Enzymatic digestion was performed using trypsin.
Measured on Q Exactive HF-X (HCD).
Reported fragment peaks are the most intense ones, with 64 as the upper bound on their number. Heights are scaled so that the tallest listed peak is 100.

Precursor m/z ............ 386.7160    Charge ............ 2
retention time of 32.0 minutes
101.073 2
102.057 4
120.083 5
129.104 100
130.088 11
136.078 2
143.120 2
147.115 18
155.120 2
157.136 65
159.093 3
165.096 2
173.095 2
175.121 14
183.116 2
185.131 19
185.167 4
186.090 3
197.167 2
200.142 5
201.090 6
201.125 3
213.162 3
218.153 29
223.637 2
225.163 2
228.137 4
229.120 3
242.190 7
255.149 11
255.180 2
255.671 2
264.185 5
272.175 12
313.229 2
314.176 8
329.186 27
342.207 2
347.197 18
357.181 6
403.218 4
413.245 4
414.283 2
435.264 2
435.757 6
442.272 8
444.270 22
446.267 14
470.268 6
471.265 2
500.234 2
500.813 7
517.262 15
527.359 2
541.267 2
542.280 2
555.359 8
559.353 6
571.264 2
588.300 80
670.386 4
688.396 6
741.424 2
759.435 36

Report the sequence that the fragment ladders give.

The precursor ion (m/z 386.7160, charge 2+) has a neutral mass of 771.417 Da.

The y ladder begins at 19.018 (water plus a proton) and is read from the C-terminus:
y1 175.121: +156.103 = R
y2 272.175: +97.054 = P
y3 403.218: +131.043 = M
y4 517.262: +114.044 = N
y5 588.300: +71.038 = A
Interval from the last y ion to the full peptide (MH+): 184.12 = a gap that fits A + L/I (order open)

The steps fix [gap 184.12]ANMPR, where a mass stands for residues that they leave open.

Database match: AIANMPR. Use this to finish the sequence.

184.12 Da is AI, whose residues add up to 184.121.
The whole peptide comes to 771.406 Da, against 771.417 measured.

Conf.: firm
Fragment matches: {"a_2": 157.136, "y_1": 175.121, "b_2": 185.131, "y_2-17": 255.149, "y_2": 272.175, "y_3": 403.218, "y_4-17": 500.234, "y_4": 517.262, "y_5": 588.300}